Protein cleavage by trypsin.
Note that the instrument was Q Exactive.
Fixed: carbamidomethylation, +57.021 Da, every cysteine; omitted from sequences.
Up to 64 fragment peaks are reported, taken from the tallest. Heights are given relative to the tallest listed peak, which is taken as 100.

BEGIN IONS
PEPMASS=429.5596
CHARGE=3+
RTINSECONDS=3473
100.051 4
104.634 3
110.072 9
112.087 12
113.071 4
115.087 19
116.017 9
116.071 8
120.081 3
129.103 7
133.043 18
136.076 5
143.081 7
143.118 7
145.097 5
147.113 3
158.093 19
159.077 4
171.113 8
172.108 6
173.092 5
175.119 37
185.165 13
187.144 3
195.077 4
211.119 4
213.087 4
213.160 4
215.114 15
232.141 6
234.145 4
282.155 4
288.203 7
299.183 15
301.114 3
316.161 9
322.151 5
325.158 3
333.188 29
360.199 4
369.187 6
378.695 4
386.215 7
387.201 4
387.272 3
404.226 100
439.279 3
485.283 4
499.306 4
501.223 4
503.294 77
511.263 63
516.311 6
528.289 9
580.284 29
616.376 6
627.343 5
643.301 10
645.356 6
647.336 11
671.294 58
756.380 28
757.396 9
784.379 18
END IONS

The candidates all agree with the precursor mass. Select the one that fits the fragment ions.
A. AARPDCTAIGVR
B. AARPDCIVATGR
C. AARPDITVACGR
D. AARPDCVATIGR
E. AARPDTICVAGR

B (AARPDCIVATGR). How many b and y ions does each candidate match? 6 for A, 11 for B, 5 for C, 7 for D and 5 for E.

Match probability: 99%
Interpreted peaks: {"112.087": "imm. R-NH3", "115.087": "a2", "133.043": "imm. C(cam)", "143.081": "b2", "143.118": "internal-VA-CO", "145.097": "internal-AT-CO", "158.093": "y1-NH3", "159.077": "internal-TG", "171.113": "internal-VA", "173.092": "internal-AT", "175.119": "y1", "185.165": "internal-IV-CO", "213.087": "internal-PD", "213.160": "internal-IV", "215.114": "y2-NH3", "232.141": "y2", "282.155": "b3-NH3", "299.183": "b3", "316.161": "y3-NH3", "333.188": "y3", "369.187": "internal-RPD", "386.215": "y4-H2O", "387.201": "y4-NH3", "404.226": "y4", "485.283": "y5-H2O", "503.294": "y5", "511.263": "b5", "616.376": "y6", "643.301": "a6", "671.294": "b6", "756.380": "a7", "784.379": "b7"}